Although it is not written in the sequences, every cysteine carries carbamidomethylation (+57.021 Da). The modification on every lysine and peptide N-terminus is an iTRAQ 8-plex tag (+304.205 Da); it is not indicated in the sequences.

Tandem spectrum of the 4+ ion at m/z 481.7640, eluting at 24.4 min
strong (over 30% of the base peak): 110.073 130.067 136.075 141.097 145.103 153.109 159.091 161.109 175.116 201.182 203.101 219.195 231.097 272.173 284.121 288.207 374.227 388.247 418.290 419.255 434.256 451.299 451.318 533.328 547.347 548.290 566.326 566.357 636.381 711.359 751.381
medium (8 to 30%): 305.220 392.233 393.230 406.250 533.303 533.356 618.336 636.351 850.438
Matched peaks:
mz,ion
110.073,immonium H
175.116,y1
272.173,y2
418.290,b1
533.328,b2
636.351,y5
751.381,y6
850.438,y7
Best match: IDTPTELVDLNHPR (99%)
Modifications: only the fixed ones; Monoisotopic mass: 1923.0368 Da; Matched intensity: 23%; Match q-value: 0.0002

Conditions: Sample from Arachis hypogaea. Proteins were subjected to digestion with trypsin. Tandem mass spectra were obtained on TripleTOF 5600.